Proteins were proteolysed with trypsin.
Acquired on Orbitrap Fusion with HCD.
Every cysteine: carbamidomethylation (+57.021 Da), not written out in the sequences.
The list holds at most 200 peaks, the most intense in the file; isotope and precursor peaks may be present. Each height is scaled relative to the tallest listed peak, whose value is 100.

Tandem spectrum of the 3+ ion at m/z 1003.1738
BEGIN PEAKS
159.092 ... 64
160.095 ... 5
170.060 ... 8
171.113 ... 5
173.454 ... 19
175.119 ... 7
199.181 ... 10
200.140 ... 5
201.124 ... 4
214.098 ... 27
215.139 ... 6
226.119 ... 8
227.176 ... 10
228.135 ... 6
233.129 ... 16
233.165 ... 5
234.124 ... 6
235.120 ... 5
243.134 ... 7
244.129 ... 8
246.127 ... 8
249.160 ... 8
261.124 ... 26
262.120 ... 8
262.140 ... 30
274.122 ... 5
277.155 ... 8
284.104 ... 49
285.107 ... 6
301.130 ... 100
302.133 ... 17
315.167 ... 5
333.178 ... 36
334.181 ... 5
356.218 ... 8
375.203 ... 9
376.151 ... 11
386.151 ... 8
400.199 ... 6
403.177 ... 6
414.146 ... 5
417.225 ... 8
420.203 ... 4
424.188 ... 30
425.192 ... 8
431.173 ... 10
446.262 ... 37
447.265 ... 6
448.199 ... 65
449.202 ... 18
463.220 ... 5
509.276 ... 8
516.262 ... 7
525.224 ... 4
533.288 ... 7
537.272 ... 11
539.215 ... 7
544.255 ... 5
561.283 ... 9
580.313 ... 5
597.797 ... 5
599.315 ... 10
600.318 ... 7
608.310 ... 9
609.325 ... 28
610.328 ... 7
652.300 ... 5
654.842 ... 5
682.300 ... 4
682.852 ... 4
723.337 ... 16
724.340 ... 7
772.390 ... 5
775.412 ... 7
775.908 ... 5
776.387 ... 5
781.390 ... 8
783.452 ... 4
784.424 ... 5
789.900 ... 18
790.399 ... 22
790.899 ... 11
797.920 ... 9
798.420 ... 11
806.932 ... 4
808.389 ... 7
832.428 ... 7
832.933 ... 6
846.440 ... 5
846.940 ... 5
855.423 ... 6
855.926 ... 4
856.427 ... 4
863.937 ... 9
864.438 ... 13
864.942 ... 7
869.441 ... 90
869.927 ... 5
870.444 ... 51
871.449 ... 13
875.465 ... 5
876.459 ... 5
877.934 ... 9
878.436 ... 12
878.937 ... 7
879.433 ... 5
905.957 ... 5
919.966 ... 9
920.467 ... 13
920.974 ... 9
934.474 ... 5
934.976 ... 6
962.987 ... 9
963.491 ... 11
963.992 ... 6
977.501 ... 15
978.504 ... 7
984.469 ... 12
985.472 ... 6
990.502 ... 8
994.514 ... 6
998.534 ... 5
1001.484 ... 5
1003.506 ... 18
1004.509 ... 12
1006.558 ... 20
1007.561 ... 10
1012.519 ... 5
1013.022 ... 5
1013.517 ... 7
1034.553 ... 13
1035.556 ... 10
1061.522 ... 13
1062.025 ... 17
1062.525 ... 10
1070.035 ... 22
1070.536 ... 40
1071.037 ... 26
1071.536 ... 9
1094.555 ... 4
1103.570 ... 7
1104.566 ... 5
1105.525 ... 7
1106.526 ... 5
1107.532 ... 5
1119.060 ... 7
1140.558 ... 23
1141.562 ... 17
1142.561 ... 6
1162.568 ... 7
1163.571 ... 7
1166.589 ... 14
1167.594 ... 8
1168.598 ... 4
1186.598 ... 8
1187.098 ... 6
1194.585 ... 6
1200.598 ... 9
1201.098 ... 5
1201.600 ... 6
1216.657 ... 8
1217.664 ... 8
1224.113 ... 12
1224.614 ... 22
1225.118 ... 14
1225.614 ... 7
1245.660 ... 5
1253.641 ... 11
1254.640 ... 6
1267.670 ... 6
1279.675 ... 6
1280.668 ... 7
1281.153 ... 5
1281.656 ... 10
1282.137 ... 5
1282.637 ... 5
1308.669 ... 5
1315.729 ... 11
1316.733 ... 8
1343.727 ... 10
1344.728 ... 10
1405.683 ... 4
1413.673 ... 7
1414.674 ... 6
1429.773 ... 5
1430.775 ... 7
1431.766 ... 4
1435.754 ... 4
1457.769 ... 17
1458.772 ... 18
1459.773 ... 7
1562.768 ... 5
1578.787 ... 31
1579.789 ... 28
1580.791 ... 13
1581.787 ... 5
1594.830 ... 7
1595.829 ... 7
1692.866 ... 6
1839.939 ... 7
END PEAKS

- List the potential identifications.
  WNFLPYRPGLVGGHCIGVDPYYLADK, secure, 99%

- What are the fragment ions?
  b2+	301.130
y7+	869.441
b3+	448.199
Imm-W	159.092
y7+ 13C	870.444
b2-NH3+	284.104
b19++ 13C	1070.536
y4+	446.262
y3+	333.178
y2+	262.140
internal-PYY	424.188
y5+	609.325
internal-PY	261.124
b19++ 13C2	1071.037
y10+	1140.558
b19++	1070.035
y22++ 13C	1224.614
b3+ 13C	449.202
b13+ 13C	1458.772
b2+ 13C	302.133
b19-NH3++ 13C	1062.025
y10+ 13C	1141.562
b13+	1457.769
internal-PY-CO	233.129
internal-PYYLAD	723.337
b7+	977.501
y21-H2O++	1166.589
y22++ 13C2	1225.118
y7+ 13C2	871.449
b19-NH3++	1061.522
b15++ 13C	878.436
y22++	1224.113
y8+	984.469
b14++ 13C	798.420
a11+	1315.729
b17++ 13C	963.491
internal-DPY	376.151
y11+	1253.641
internal-PYYL	537.272
b19-NH3++ 13C2	1062.525
b3-NH3+	431.173
b11+ 13C	1344.728
b11+	1343.727
internal-NFL	375.203
b17++	962.987
b19++ 13C3	1071.536
internal-PYYLA	608.310
b14++	797.920
b15++	877.934
b4+	561.283
a11+ 13C	1316.733
internal-YL-CO	249.160
internal-CI-CO	246.127
internal-YL	277.155
y2-H2O+	244.129
internal-PYR	417.225
internal-PYY 13C	425.192
internal-NF	262.120
a13+ 13C	1430.775
b14+	1594.830
b7+ 13C	978.504
y5+ 13C	610.328
y12+	1413.673
b14+ 13C	1595.829
y22++ 13C3	1225.614
b13+ 13C2	1459.773
y23++	1280.668
b18++ 13C2	1013.517
internal-DPYY	539.215
a4+	533.288
internal-PYYLAD 13C	724.340
b15++ 13C2	878.937
y8+ 13C	985.472
b16++ 13C	934.976
y10+ 13C2	1142.561
y12+ 13C	1414.674
y4+ 13C	447.265
b2-NH3+ 13C	285.107
y11+ 13C	1254.640
internal-NF-CO	234.124
b17++ 13C2	963.992
y3+ 13C	334.181
b4-NH3+	544.255
b15++ 13C3	879.433
b18++	1012.519
y6+	772.390
Imm-W 13C	160.095
b18++ 13C	1013.022
internal-YLAD	463.220
internal-CI	274.122
b16++	934.474
y3-H2O+	315.167
internal-GL	171.113
a13+	1429.773
a13+ 13C2	1431.766
a3+	420.203